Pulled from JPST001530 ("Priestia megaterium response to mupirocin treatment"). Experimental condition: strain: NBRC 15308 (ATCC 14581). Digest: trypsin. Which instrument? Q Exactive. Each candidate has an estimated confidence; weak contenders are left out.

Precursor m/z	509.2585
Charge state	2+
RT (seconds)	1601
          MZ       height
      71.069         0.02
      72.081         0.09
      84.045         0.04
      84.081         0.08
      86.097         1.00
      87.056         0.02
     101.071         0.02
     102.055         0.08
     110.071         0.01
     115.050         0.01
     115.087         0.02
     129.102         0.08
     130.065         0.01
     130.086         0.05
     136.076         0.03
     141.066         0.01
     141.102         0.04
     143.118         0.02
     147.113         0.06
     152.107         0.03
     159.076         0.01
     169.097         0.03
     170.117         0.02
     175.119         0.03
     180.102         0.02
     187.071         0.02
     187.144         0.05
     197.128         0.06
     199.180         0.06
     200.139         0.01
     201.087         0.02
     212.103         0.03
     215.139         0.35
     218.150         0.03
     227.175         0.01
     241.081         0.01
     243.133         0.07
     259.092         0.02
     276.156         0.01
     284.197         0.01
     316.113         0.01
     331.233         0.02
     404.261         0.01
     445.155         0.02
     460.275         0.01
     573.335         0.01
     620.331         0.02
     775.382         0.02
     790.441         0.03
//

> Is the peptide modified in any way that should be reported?
No modification to report.

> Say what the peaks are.
147.113 = y1, 218.150 = y2, 331.233 = y3, 460.275 = y4, 775.382 = y7, 243.133 = b2, 129.102 = y1-H2O, 130.086 = y1-NH3, 200.139 = y2-H2O, 215.139 = a2, 159.076 = int. DA-CO, 187.071 = int. DA, 201.087 = int. AE, 241.081 = int. EE-H2O, 259.092 = int. EE, 316.113 = int. EDA, 445.155 = int. EDAE, 84.045 = immonium E-H2O, 84.081 = immonium K-NH3, 86.097 = immonium L/I, 102.055 = immonium E

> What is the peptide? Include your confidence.
LEDAEELAK
Assignment confidence: 99%
Other contenders: nothing close